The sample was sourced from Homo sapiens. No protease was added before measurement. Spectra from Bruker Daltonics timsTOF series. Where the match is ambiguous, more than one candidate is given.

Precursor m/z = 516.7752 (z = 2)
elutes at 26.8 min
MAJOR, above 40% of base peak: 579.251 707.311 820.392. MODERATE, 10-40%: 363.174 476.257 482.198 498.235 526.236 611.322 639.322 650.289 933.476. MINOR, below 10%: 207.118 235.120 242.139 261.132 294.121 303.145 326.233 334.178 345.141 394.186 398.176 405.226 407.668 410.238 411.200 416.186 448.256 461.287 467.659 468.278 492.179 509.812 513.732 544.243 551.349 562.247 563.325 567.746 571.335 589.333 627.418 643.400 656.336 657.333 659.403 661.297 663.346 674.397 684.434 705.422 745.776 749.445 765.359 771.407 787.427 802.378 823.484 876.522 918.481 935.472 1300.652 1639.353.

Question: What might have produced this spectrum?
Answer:
* VLIGAPHYY (secure, 99%)

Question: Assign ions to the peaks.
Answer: PH-CO internal (207.118), PH internal (235.120), y2 (345.141), GAPH internal (363.174), PHY internal (398.176), y3 (482.198), b6 (551.349), y4 (579.251), y5 (650.289), y6 (707.311), y7 (820.392), y8 (933.476)

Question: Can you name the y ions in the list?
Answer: y2, y3, y4, y5, y6, y7 and y8.

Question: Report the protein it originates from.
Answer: Integrin alpha-M (ITGAM, P11215), residues 475 to 483 (not unique: other genes encoding it, 1).

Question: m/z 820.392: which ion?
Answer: The signal at m/z 820.392 corresponds to y7, namely the last 7 residues (IGAPHYY), charge 1+.